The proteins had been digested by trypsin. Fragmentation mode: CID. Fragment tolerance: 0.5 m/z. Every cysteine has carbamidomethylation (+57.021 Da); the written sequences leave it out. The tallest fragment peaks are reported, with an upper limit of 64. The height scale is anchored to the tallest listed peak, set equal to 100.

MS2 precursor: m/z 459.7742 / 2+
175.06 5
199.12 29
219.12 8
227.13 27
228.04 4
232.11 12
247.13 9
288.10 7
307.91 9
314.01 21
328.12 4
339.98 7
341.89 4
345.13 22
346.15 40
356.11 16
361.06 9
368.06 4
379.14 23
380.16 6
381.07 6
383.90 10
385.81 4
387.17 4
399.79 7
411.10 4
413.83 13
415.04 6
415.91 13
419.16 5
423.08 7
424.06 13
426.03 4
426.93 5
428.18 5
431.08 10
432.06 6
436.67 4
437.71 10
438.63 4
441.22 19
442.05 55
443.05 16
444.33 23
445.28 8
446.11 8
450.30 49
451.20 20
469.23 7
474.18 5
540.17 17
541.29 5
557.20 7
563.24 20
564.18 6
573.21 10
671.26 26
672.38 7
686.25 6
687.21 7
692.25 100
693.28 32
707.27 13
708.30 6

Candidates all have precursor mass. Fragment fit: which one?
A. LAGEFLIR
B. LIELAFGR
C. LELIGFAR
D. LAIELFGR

B - LIELAFGR. The b and y ions that match come to 3 for A, 11 for B, 5 for C and 8 for D.

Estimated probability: 99%
Annotation:
175.06 y1
232.11 y2
379.14 y3
450.30 y4
563.24 y5
692.25 y6
227.13 b2
356.11 b3
469.23 b4
540.17 b5
361.06 y3-18
199.12 a2
328.12 a3
441.22 a4
380.16 y3+i
541.29 b5+i
564.18 y5+i
693.28 y6+i